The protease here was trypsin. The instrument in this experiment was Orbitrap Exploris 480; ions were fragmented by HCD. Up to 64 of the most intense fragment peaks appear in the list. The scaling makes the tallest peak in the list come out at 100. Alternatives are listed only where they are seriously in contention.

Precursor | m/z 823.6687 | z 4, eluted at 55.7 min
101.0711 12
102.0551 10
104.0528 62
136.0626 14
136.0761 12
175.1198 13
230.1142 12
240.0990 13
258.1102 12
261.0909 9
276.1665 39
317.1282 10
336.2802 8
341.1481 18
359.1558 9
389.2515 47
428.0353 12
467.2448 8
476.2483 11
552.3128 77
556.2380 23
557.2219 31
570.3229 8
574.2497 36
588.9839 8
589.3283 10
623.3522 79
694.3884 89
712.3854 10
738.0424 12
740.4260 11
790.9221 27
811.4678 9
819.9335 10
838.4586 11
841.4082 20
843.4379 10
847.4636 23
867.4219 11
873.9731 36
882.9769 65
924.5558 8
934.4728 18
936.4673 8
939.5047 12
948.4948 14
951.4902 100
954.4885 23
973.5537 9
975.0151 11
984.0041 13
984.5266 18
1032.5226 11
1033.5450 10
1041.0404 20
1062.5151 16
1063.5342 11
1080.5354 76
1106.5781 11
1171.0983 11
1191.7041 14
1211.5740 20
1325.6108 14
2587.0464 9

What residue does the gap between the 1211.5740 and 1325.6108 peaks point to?
The separation is 114.0368, consistent with asparagine (N) at residue mass 114.0429.

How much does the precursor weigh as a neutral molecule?
Neutral mass: 3290.646 Da; formula: (m/z − 1.00728) × 4.

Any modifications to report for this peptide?
Nope.

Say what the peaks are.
[(175.1198, "y1+ +R"), (276.1665, "y2+ +T"), (389.2515, "y3+ +L"), (552.3128, "y4+ +Y"), (623.3522, "y5+ +A"), (694.3884, "y6+ +A"), (951.4902, "y8+ +QE"), (476.2483, "y8++"), (1080.5354, "y9+ +E"), (1211.5740, "y10+ +M"), (1325.6108, "y11+ +N"), (230.1142, "b3+ +AGT"), (359.1558, "b4+ +E"), (574.2497, "b6+ +NT"), (841.4082, "b9+ +PGI"), (954.4885, "b10+ +I"), (790.9221, "b17++"), (847.4636, "b18++ +L"), (882.9769, "b19++ +A"), (948.4948, "b20++ +M"), (984.0041, "b21++ +A"), (1041.0404, "b22++ +N"), (1171.0983, "b24++ +ME"), (934.4728, "y8-NH3+"), (467.2448, "y8-H2O++"), (1062.5151, "y9-H2O+"), (341.1481, "b4-H2O+"), (556.2380, "b6-H2O+"), (557.2219, "b6-NH3+"), (936.4673, "b10-H2O+"), (838.4586, "b18-H2O++"), (873.9731, "b19-H2O++"), (939.5047, "b20-H2O++"), (975.0151, "b21-H2O++"), (1032.5226, "b22-NH3++"), (101.0711, "a2+"), (240.0990, "internal-EQ-H2O"), (258.1102, "internal-EQ"), (261.0909, "internal-ME"), (317.1282, "internal-MAN"), (102.0551, "immonium E"), (104.0528, "immonium M"), (136.0761, "immonium Y")]

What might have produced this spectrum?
{"AGTENTPGIIGLGKAAELAMANMEQEAAYLTR": "99%"}

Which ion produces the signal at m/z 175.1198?
The signal at m/z 175.1198 corresponds to y1+, namely the last residue (R), charge 1+.

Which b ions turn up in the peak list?
b3, b4, b6, b9, b10, b17, b18, b19, b20, b21, b22 and b24.

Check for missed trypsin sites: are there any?
1 altogether: after K14.

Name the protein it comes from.
Cysteine desulfurase IscS (iscS, A0A1M6IDC8, Desulfofundulus thermosubterraneus), residues 237 to 268.